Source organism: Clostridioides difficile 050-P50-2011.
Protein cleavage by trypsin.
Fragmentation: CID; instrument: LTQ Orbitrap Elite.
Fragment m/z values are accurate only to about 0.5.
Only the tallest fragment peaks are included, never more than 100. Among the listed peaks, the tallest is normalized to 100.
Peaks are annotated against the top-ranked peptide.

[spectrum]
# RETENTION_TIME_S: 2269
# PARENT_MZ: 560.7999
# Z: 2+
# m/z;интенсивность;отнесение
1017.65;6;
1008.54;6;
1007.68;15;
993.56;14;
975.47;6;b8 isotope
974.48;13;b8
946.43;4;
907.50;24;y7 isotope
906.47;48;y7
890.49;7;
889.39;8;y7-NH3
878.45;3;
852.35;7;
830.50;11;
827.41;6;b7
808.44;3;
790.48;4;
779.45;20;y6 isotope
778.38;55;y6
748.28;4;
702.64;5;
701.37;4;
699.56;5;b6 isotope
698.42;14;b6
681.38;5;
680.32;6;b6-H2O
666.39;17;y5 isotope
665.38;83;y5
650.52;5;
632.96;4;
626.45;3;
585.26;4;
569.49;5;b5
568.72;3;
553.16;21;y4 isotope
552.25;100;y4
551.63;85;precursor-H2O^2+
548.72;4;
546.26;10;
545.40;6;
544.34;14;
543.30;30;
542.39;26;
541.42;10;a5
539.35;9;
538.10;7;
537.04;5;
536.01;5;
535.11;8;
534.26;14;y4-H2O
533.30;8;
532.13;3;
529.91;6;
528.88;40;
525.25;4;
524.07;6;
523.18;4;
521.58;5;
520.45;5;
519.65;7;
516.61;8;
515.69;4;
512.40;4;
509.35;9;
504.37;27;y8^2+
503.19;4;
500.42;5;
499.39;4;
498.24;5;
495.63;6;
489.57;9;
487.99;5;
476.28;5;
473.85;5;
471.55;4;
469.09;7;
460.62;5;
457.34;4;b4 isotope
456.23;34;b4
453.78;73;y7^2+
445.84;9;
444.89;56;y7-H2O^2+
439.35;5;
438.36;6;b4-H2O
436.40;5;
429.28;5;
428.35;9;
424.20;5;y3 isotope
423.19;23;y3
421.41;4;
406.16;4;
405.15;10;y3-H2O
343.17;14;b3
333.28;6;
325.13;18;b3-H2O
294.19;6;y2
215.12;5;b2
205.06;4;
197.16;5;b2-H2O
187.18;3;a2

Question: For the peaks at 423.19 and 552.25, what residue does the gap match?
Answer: The observed gap, 129.06, agrees with the residue mass of glutamate (E), 129.04.

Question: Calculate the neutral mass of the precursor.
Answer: Taking the proton mass 1.00728 off the m/z and then multiplying by 2 gives 1119.585 Da.

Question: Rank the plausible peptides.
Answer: ITQLLEEM[+15.9949]K (high)

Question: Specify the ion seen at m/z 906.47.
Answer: The peak at m/z 906.47 is the ion y7, which here means the last 7 residues (QLLEEMK), charge 1+.